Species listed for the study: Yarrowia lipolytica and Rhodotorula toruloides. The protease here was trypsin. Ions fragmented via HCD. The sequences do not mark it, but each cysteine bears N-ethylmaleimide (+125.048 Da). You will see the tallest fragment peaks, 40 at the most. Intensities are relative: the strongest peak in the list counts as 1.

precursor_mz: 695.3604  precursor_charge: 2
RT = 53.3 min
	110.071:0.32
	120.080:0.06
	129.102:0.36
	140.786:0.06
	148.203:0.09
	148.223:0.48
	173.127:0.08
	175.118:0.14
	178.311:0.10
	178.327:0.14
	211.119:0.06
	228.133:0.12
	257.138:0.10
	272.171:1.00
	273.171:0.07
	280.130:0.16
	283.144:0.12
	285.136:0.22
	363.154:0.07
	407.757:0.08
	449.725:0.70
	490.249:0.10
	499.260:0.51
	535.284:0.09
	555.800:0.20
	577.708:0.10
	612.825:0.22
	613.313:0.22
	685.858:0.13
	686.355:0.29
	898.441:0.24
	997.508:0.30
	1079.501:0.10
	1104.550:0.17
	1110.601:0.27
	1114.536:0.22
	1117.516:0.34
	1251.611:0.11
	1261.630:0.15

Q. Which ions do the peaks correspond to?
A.
ion	m/z
y2	280.130
y10	1114.536
y11	1261.630
b5	535.284
b8	898.441
b8++	449.725
b9	997.508
b9++	499.260
b10	1110.601
b10++	555.800
b11++	612.825
b9-H2O++	490.249
precursor-H2O++	686.355
int. IN	228.133
H immonium	110.071
F immonium	120.080

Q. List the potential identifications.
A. KFTGTPEHVINF 99%

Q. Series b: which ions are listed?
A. b5, b8, b9, b10 and b11.

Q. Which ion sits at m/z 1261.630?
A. m/z 1261.630 is labelled y11, which refers to the last 11 residues (FTGTPEHVINF), charge 1+.